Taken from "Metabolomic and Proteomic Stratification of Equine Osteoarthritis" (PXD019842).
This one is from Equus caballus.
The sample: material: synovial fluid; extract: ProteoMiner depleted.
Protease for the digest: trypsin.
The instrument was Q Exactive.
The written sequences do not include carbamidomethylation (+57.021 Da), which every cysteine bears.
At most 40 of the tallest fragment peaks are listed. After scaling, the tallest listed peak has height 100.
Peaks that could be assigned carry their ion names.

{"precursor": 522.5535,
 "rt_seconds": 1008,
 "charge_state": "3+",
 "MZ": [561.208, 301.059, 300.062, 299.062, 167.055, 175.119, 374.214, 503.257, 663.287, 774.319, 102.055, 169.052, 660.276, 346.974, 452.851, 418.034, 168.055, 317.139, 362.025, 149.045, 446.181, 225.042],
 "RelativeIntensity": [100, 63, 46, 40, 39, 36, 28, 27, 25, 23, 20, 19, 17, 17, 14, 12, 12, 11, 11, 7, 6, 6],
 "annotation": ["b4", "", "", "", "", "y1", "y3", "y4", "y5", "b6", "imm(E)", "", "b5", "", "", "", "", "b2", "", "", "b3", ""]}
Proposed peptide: RCEDVNECEAQR
Certainty: very high
PTMs: only the fixed ones; Molecular formula: C58H96N22O25S2; Theoretical neutral mass: 1564.6358 Da; Error: +1.8 ppm; Bonds covered: 9 of 11; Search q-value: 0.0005; Protein match: Fibulin-2 (FBLN2, F6YCN2); Residues: 986-997; Observed mass: 1564.639 Da; Residues whose order the peaks leave open: R1-C2, A10-Q11